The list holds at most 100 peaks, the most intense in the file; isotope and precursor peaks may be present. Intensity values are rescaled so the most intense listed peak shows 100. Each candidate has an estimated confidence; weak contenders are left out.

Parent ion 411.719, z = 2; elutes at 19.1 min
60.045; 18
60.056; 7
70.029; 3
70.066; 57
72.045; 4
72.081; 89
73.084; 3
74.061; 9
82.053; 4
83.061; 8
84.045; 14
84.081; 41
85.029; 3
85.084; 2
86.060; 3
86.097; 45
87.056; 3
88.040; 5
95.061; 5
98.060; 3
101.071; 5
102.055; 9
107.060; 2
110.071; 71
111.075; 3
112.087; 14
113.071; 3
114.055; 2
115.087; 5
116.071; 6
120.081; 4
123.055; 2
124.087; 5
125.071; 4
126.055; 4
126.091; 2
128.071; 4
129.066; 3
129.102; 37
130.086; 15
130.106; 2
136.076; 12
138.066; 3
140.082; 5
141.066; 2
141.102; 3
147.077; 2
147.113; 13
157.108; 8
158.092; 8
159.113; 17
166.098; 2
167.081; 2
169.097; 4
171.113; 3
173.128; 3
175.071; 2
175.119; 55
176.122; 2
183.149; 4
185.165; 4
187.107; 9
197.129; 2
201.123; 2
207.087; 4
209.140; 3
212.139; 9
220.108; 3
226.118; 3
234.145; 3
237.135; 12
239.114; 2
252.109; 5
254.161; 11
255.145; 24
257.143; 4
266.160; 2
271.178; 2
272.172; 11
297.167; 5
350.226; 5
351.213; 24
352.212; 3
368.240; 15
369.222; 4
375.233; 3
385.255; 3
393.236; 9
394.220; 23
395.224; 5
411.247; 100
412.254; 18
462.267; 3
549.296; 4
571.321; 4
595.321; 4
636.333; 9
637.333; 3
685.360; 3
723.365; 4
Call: VSSSSSLR (confidence 99%)
Modified residues: none | Elemental formula: C32H59N11O14 | Monoisotopic mass: 821.4243 Da | Backbone bonds with an ion: 6 of 7 | Protein match: Uncharacterized protein JIP4 (JIP4, Q03361) | Protein positions: 802-809 | Order not fixed by the main ion series: S6-L7
Peak identities:
60.045,immonium S
72.081,immonium V
73.084,immonium V isotope
86.097,immonium L/I
112.087,immonium R-NH3
157.108,y1-H2O
158.092,y1-NH3
159.113,a2
169.097,b2-H2O
175.119,y1
176.122,y1 isotope
187.107,b2
271.178,y2-NH3
375.233,y3
462.267,y4
549.296,y5
636.333,y6
637.333,y6 isotope
723.365,y7

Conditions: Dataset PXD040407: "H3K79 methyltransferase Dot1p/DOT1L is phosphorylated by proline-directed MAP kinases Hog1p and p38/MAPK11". This sample is of Saccharomyces cerevisiae origin. Recorded for this sample: material: purified Dot1p protein (gel band). Digested with trypsin. Recorded on Q Exactive HF.